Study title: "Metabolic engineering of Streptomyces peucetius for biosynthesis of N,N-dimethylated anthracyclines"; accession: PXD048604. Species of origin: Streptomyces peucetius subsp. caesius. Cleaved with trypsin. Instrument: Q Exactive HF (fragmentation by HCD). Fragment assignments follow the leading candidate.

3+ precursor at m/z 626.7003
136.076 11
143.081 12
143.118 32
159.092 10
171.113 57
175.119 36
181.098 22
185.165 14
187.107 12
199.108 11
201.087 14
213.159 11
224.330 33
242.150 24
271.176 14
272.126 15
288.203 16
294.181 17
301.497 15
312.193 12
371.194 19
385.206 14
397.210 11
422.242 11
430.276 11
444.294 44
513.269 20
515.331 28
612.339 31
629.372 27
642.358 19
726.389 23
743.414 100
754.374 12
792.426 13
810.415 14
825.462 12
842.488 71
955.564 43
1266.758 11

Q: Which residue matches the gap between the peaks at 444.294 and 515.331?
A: The step is 71.037; alanine (A) has residue mass 71.037 and matches it.

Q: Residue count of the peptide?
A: Residue count: 19.

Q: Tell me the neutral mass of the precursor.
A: 1877.079 Da, calculated as (m/z − 1.00728) × 3.

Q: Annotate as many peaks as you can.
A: 175.119 (y1), 288.203 (y2), 444.294 (y4), 515.331 (y5), 629.372 (y6), 743.414 (y7), 842.488 (y8), 955.564 (y9), 1266.758 (y12), 171.113 (b2), 242.150 (b3), 371.194 (b4), 612.339 (b7), 271.176 (y2-NH3), 726.389 (y7-NH3), 825.462 (y8-NH3), 792.426 (b9-H2O), 143.118 (a2), 143.081 (internal AA), 181.098 (internal PT-H2O), 185.165 (internal LV-CO), 199.108 (internal PT), 201.087 (internal AE), 213.159 (internal LV), 272.126 (internal AAE), 294.181 (internal PTI-H2O), 312.193 (internal PTI), 385.206 (internal AAEL)

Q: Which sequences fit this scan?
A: VAAELGAPTILVNNAGVLR
Conf.: high

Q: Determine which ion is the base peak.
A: Peak m/z 743.414 -> y7: the last 7 residues (NNAGVLR), charge 1+.

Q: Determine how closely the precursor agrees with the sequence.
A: Expected m/z 626.6984; deviation +3.0 ppm.

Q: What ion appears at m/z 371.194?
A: The signal at m/z 371.194 corresponds to b4, namely the first 4 residues (VAAE), charge 1+.